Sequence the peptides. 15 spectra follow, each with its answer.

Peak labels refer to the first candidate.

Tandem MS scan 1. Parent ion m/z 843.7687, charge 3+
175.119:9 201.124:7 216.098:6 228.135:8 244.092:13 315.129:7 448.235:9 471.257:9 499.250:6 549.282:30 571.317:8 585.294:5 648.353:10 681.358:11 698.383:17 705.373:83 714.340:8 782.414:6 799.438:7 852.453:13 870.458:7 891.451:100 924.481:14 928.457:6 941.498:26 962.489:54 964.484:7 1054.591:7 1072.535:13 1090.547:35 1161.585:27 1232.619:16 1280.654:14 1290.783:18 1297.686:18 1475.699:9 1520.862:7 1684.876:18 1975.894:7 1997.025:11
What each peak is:
| m/z | ion |
|---|---|
| 175.119 | y1 +R |
| 448.235 | y3 +C[Carbamidomethyl]L |
| 549.282 | y4 +T |
| 648.353 | y5 +V |
| 705.373 | y6 +G |
| 891.451 | y7 +W |
| 962.489 | y8 +A |
| 1090.547 | y9 +Q |
| 1161.585 | y10 +A |
| 1232.619 | y11 +A |
| 1475.699 | y13 +NE |
| 471.257 | b5 |
| 585.294 | b6 +N |
| 698.383 | b7 +I |
| 799.438 | b8 +T |
| 941.498 | b10 +AA |
| 1054.591 | b11 +I |
| 1297.686 | b13 +NE |
| 1072.535 | y9-H2O |
| 964.484 | y18-NH3^2 |
| 681.358 | b7-NH3 |
| 782.414 | b8-NH3 |
| 852.453 | b9-H2O |
| 924.481 | b10-NH3 |
| 1280.654 | b13-NH3 |
| 201.124 | internal VT |
| 216.098 | internal NT |
| 228.135 | internal LN |
| 244.092 | internal NE |
| 315.129 | internal NEA |
Ranking:
- AALNTNITAAINEAAQAWGVTC[Carbamidomethyl]LR, probability 99%

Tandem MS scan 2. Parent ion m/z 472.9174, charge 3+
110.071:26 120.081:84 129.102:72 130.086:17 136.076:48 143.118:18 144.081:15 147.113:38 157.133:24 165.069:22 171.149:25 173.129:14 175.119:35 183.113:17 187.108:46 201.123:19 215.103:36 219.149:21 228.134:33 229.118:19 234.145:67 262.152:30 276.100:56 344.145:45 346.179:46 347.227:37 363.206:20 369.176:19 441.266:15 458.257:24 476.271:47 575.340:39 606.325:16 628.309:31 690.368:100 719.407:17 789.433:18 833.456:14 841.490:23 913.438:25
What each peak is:
| m/z | ion |
|---|---|
| 147.113 | y1 +K |
| 234.145 | y2 +S |
| 347.227 | y3 +I |
| 476.271 | y4 +E |
| 575.340 | y5 +V |
| 690.368 | y6 +D |
| 789.433 | y7 +V |
| 346.179 | b3 +VVM[Oxidation] |
| 628.309 | b6 +QPG |
| 129.102 | y1-H2O |
| 130.086 | y1-NH3 |
| 458.257 | y4-H2O |
| 171.149 | a2 |
| 344.145 | internal DVE |
| 369.176 | internal PGVD |
Ranking:
- VVM[Oxidation]QPGVDVEISK, probability 99%

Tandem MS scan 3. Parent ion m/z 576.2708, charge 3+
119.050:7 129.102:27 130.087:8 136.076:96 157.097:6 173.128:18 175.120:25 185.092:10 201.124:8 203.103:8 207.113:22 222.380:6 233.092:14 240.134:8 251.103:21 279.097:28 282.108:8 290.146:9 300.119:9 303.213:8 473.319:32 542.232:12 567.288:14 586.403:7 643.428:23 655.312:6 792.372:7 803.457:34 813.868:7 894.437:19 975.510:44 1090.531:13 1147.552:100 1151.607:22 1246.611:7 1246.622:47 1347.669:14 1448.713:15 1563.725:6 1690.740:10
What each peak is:
| m/z | ion |
|---|---|
| 175.120 | y1 +R |
| 303.213 | y2 +K |
| 473.319 | y4 +GL |
| 586.403 | y5 +I |
| 643.428 | y6 +G |
| 803.457 | y7 +C[Carbamidomethyl] |
| 975.510 | y9 +GD |
| 1090.531 | y10 +D |
| 1147.552 | y11 +G |
| 1246.622 | y12 +V |
| 1347.669 | y13 +T |
| 1448.713 | y14 +T |
| 279.097 | b2 +YD |
| 251.103 | a2 |
| 129.102 | internal VG-CO |
| 157.097 | internal VG |
| 173.128 | internal TV-CO |
| 185.092 | internal TT-H2O |
| 201.124 | internal TV |
| 203.103 | internal TT |
| 136.076 | Y immonium |
Ranking:
- YDTTVGDGDC[Carbamidomethyl]GIGLKR, probability 99%

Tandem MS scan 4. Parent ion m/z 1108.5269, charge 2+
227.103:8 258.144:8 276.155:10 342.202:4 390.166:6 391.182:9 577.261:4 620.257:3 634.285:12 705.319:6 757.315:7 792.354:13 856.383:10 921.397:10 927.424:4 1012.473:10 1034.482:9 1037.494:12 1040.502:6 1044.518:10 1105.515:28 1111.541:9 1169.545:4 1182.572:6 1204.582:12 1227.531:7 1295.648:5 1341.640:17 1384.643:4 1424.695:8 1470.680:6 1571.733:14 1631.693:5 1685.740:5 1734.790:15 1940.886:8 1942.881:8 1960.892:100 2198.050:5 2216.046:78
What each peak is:
| m/z | ion |
|---|---|
| 276.155 | y2 +EK |
| 391.182 | y3 +D |
| 577.261 | y4 +W |
| 634.285 | y5 +G |
| 705.319 | y6 +A |
| 792.354 | y7 +S |
| 921.397 | y8 +E |
| 1034.482 | y9 +L |
| 1105.515 | y10 +A |
| 1204.582 | y11 +V |
| 1341.640 | y12 +H |
| 1470.680 | y13 +E |
| 1571.733 | y14 +T |
| 1734.790 | y15 +Y |
| 1960.892 | y17 +PE |
| 1037.494 | y18^2 +L |
| 1012.473 | b9 |
| 1111.541 | b10 +V |
| 1182.572 | b11 +A |
| 1295.648 | b12 +L |
| 1424.695 | b13 +E |
| 1940.886 | b18 |
| 258.144 | y2-H2O |
| 1942.881 | y17-H2O |
| 2216.046 | precursor |
| 227.103 | internal PE |
| 390.166 | internal PEY |
| 620.257 | internal PEYTE |
| 757.315 | internal PEYTEH |
Ranking:
- AALPEYTEHVALESAGWDEK, probability 99%

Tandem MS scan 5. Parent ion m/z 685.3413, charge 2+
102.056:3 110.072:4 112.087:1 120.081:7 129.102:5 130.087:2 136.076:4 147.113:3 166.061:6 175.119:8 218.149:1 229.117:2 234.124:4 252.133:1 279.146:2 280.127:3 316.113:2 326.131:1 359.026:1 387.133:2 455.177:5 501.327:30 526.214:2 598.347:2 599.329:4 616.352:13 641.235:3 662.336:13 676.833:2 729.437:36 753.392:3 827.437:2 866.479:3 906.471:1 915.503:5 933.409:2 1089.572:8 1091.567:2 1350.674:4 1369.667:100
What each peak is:
| m/z | ion |
|---|---|
| 175.119 | y1 +R |
| 753.392 | y6 |
| 866.479 | y7 +L |
| 387.133 | b3-H2O |
| 102.056 | a1 |
| 676.833 | precursor-NH3^2 |
| 112.087 | R-NH3 immonium |
| 136.076 | Y immonium |
Ranking:
- EM[Oxidation]QVLSYVQTR, probability 90%

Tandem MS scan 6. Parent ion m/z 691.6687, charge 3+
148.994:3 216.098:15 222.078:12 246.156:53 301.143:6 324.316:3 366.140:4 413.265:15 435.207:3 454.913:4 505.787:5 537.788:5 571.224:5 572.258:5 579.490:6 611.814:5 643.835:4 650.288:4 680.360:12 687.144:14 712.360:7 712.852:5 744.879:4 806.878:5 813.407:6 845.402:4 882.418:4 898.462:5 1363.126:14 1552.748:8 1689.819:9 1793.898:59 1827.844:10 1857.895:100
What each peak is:
| m/z | ion |
|---|---|
| 246.156 | y2 +AR |
| 537.788 | y9^2 |
| 643.835 | y11^2 +PD |
| 712.360 | y12^2 +H |
| 1552.748 | y13 +E |
| 1689.819 | y14 +H |
| 845.402 | y14^2 |
| 1857.895 | y16 +PA |
| 216.098 | b2 +SQ |
| 650.288 | b6 |
| 1827.844 | b16 |
| 505.787 | y9-CH4SO^2 |
| 680.360 | y12-CH4SO^2 |
| 813.407 | y14-CH4SO^2 |
| 1793.898 | y16-CH4SO |
| 572.258 | internal PAHEH |
Ranking:
- SQPAHEHPDVLTRPM[Oxidation]DAR, probability 90%

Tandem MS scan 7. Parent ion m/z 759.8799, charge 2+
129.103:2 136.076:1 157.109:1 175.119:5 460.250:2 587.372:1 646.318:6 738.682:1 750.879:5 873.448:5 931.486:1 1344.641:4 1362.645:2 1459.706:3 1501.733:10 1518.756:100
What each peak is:
| m/z | ion |
|---|---|
| 175.119 | y1 +R |
| 460.250 | y4 +AVD |
| 646.318 | y6 +GE |
| 1362.645 | y12 |
| 873.448 | b7 |
| 1344.641 | b12 |
| 157.109 | y1-H2O |
| 750.879 | precursor-H2O^2 |
| 1518.756 | precursor |
| 136.076 | Y immonium |
Ranking:
- RPEVYIDGEAVDR, probability 90%

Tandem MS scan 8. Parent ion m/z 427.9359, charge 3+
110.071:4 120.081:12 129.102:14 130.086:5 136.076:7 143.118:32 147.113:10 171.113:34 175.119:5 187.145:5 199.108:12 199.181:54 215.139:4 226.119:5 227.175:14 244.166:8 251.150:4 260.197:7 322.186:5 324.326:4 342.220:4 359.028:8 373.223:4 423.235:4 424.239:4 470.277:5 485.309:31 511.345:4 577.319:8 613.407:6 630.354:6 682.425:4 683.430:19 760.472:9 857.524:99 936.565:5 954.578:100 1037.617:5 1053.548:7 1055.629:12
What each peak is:
| m/z | ion |
|---|---|
| 147.113 | y1 +K |
| 260.197 | y2 +L |
| 485.309 | y4 +PQ |
| 613.407 | y5 +K |
| 760.472 | y6 +F |
| 857.524 | y7 +P |
| 954.578 | y8 +P |
| 1055.629 | y9 +T |
| 227.175 | b2 +LI |
| 129.102 | y1-H2O |
| 130.086 | y1-NH3 |
| 1037.617 | y9-H2O |
| 199.181 | a2 |
| 171.113 | internal TP-CO |
| 187.145 | internal IT-CO |
| 199.108 | internal TP |
| 215.139 | internal IT |
| 226.119 | internal PQ |
| 373.223 | internal PFK |
| 470.277 | internal PPFK |
| 120.081 | F immonium |
Ranking:
- LITPPFKPQLK, probability 99%

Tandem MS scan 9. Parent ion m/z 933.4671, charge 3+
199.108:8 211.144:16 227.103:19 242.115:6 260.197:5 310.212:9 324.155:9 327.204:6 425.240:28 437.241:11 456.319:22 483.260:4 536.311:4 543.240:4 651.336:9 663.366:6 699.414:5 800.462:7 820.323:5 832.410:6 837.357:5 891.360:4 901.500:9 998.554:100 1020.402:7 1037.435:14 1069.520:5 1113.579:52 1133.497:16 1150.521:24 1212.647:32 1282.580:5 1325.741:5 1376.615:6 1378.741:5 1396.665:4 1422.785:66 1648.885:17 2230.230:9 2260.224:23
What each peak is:
| m/z | ion |
|---|---|
| 260.197 | y2 +LK |
| 456.319 | y4 +PV |
| 901.500 | y8 |
| 998.554 | y9 +P |
| 1113.579 | y10 +D |
| 1212.647 | y11 +V |
| 1325.741 | y12 +L |
| 663.366 | y12^2 |
| 1422.785 | y13 +P |
| 1648.885 | y15 +PE |
| 837.357 | b7 |
| 1037.435 | b9 +AE |
| 1150.521 | b10 +I |
| 1376.615 | b12 +PE |
| 820.323 | b7-NH3 |
| 891.360 | b8-NH3 |
| 1020.402 | b9-NH3 |
| 1133.497 | b10-NH3 |
| 199.108 | internal PT |
| 211.144 | internal IP |
| 227.103 | internal PE |
| 310.212 | internal PLV |
| 324.155 | internal PEP |
| 425.240 | internal PLVD |
| 437.241 | internal IPEP |
| 536.311 | internal PEPLV |
| 543.240 | internal PTTNE |
| 651.336 | internal PEPLVD |
Ranking:
- GNLYM[Oxidation]NQAEIPEPLVDPTTNEPVLK, probability 99%

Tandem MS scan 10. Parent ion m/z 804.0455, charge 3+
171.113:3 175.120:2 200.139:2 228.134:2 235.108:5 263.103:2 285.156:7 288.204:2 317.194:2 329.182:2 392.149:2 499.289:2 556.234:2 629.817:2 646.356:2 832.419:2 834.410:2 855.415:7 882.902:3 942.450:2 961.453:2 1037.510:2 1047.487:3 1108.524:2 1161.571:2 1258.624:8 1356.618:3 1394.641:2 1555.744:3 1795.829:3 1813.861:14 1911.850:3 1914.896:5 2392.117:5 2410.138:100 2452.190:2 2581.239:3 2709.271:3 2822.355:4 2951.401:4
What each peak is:
| m/z | ion |
|---|---|
| 175.120 | y1 +R |
| 317.194 | y3 +AA |
| 646.356 | y6 +ITD |
| 832.419 | y8 +AD |
| 961.453 | y9 +E |
| 1108.524 | y10 +F |
| 1555.744 | y14 |
| 855.415 | b7 |
| 882.902 | b15^2 |
| 1047.487 | b18^2 +ITD |
| 2410.138 | precursor |
Ranking:
- NRRPESDGVQYFEADITDAAR, probability 90%

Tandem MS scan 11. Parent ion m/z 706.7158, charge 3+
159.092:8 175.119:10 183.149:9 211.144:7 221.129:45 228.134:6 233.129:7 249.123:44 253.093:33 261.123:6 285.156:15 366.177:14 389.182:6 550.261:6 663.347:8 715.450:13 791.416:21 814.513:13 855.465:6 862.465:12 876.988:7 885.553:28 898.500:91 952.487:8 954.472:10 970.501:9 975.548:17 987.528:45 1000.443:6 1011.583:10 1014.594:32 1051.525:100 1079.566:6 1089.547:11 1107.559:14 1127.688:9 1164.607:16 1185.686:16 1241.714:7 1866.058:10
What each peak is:
| m/z | ion |
|---|---|
| 175.119 | y1 +R |
| 898.500 | y8 |
| 1011.583 | y9 +L |
| 876.988 | y15^2 |
| 1866.058 | y16 +I |
| 253.093 | b2 +DH |
| 366.177 | b3 +I |
| 970.501 | b8 |
| 1107.559 | b9 +H |
| 952.487 | b8-H2O |
| 1089.547 | b9-H2O |
| 1079.566 | a9 |
Ranking:
- DHIYLQLSHLPAEILAER, probability 90%

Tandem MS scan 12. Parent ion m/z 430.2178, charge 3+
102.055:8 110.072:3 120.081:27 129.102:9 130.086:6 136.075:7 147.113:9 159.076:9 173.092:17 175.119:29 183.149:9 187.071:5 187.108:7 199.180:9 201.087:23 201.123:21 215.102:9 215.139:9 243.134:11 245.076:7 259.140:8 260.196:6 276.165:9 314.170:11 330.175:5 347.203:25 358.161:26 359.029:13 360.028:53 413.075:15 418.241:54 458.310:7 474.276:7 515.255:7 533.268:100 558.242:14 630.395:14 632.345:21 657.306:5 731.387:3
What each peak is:
| m/z | ion |
|---|---|
| 175.119 | y1 +R |
| 276.165 | y2 +T |
| 347.203 | y3 +A |
| 418.241 | y4 +A |
| 533.268 | y5 +D |
| 632.345 | y6 +V |
| 201.087 | b2 +AE |
| 314.170 | b3 +I |
| 558.242 | b5 +ED |
| 657.306 | b6 +V |
| 259.140 | y2-NH3 |
| 330.175 | y3-NH3 |
| 515.255 | y5-H2O |
| 173.092 | a2 |
| 159.076 | internal DA-CO |
| 187.071 | internal DA |
| 187.108 | internal DV-CO |
| 215.102 | internal DV |
| 215.139 | internal EI-CO |
| 243.134 | internal EI |
| 245.076 | internal ED |
| 358.161 | internal IED |
| 102.055 | E immonium |
Ranking:
- AEIEDVVDAATR, probability 99%

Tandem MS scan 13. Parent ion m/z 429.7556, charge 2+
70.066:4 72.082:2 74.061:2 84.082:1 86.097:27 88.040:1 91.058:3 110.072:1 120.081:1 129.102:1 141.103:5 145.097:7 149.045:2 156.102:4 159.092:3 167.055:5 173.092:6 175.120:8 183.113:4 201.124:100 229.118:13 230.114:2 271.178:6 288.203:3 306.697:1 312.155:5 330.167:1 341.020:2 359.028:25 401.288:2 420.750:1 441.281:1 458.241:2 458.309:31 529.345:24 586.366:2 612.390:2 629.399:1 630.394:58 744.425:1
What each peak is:
| m/z | ion |
|---|---|
| 175.120 | y1 +R |
| 288.203 | y2 +L |
| 401.288 | y3 +I |
| 458.309 | y4 +G |
| 529.345 | y5 +A |
| 630.394 | y6 +T |
| 229.118 | b2 +DI |
| 330.167 | b3 +T |
| 271.178 | y2-NH3 |
| 441.281 | y4-NH3 |
| 612.390 | y6-H2O |
| 306.697 | y6-H2O^2 |
| 312.155 | b3-H2O |
| 88.040 | a1 |
| 201.124 | a2 |
| 420.750 | precursor-H2O^2 |
| 145.097 | internal TA-CO |
| 173.092 | internal TA |
| 230.114 | internal TAG |
| 74.061 | T immonium |
| 86.097 | L/I immonium |
Ranking:
- DITAGILR, probability 99%

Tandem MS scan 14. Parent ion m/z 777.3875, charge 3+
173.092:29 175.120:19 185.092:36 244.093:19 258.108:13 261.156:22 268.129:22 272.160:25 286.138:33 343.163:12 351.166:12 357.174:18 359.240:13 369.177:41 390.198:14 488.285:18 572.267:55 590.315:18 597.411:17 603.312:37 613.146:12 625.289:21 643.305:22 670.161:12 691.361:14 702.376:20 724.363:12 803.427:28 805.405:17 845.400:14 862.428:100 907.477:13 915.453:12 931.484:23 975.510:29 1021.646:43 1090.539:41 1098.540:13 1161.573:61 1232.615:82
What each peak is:
| m/z | ion |
|---|---|
| 261.156 | y2 +NK |
| 390.198 | y3 +E |
| 590.315 | y5 +SL |
| 691.361 | y6 +T |
| 805.405 | y7 +N |
| 862.428 | y8 +G |
| 975.510 | y9 +L |
| 1090.539 | y10 +D |
| 1161.573 | y11 +A |
| 1232.615 | y12 +A |
| 185.092 | b2 +[Acetyl]-AA |
| 286.138 | b3 +T |
| 572.267 | b6 +TNA |
| 643.305 | b7 +A |
| 1098.540 | b11 |
| 845.400 | y8-NH3 |
| 268.129 | b3-H2O |
| 369.177 | b4-H2O |
| 625.289 | b7-H2O |
| 724.363 | b8-H2O |
| 173.092 | internal AT |
| 244.093 | internal DQ |
| 258.108 | internal AAD |
| 343.163 | internal VDQ |
| 357.174 | internal DQL |
Ranking:
- [Acetyl]-AATTNAAVDQLAADLGNTSLENK, probability 99%

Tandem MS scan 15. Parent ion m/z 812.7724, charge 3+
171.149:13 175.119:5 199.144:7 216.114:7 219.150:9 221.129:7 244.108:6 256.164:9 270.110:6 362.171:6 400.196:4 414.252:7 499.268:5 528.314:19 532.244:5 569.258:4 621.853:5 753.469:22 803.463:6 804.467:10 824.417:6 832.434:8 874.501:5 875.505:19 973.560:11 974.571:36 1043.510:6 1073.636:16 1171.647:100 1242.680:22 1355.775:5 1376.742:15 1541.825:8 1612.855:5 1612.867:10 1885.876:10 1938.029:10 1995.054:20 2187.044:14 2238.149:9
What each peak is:
| m/z | ion |
|---|---|
| 528.314 | y5 |
| 753.469 | y7 +PK |
| 973.560 | y9 +GY |
| 1171.647 | y11 +PT |
| 1242.680 | y12 +A |
| 621.853 | y12^2 |
| 1355.775 | y13 +L |
| 1541.825 | y15 +DA |
| 1612.867 | y16 +A |
| 1938.029 | y19 +PDI |
| 1995.054 | y20 +G |
| 2238.149 | y22 +GW |
| 199.144 | b2 +VV |
| 256.164 | b3 +G |
| 499.268 | b5 +WG |
| 824.417 | b8 +PDI |
| 171.149 | a2 |
| 216.114 | internal GW-CO |
| 244.108 | internal GW |
| 270.110 | internal GPD |
| 400.196 | internal VGWG |
Ranking:
- VVGWGPDIADALAPTGYPKPGVQK, probability 99%

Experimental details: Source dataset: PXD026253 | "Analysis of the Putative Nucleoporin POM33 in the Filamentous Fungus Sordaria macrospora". Organism: Sordaria macrospora. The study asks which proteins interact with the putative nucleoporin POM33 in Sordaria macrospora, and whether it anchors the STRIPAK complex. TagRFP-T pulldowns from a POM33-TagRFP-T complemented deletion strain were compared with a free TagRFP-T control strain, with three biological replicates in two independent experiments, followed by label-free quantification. The proteins underwent trypsin digestion. Data were collected on Q Exactive HF. Fragment peaks have been charge-reduced to 1+ wherever their charge could be determined.